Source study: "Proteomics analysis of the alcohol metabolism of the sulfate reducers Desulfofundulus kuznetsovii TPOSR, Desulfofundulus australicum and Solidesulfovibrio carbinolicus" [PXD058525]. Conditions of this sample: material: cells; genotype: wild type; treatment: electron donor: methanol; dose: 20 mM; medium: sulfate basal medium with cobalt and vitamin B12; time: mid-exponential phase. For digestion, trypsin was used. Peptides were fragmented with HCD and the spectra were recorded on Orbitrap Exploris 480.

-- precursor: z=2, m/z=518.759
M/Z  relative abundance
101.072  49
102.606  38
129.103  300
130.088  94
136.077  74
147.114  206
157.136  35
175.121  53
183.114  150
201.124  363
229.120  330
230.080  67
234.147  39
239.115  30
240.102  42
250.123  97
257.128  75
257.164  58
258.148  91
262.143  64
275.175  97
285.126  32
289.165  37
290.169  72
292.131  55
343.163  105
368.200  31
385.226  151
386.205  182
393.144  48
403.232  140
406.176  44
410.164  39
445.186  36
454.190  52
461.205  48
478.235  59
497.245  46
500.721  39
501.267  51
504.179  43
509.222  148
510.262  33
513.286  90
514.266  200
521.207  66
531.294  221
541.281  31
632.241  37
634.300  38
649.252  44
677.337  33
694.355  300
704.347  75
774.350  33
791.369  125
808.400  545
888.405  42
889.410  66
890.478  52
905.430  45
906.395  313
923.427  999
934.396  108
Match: IDNYQQQK [high]
Mods: none
Formula: C44H69N13O16
Calculated mass: 1035.4985 Da
Matched intensity: 70%
Bonds covered: 7 of 7
Source protein: DNA gyrase subunit A (gyrA, A0A4P6HF42)
Residues: 513-520
Precursor neutral mass: 1035.503 Da
Interpreted peaks: 923.427 -> y7 | 808.400 -> y6 | 201.124 -> a2 | 229.120 -> b2 | 906.395 -> y7-NH3 | 694.355 -> y5 | 129.103 -> y1-H2O | 531.294 -> y4 | 147.114 -> y1 | 514.266 -> y4-NH3 | 386.205 -> y3-NH3 | 403.232 -> y3 | 791.369 -> y6-NH3 | 343.163 -> b3 | 275.175 -> y2 | 130.088 -> y1-NH3 | 258.148 -> y2-NH3 | 257.128 -> internal-QQ | 136.077 -> imm(Y) | 230.080 -> internal-DN | 257.164 -> y2-H2O | 292.131 -> internal-YQ | 101.072 -> imm(Q) | 393.144 -> internal-DNY | 406.176 -> internal-NYQ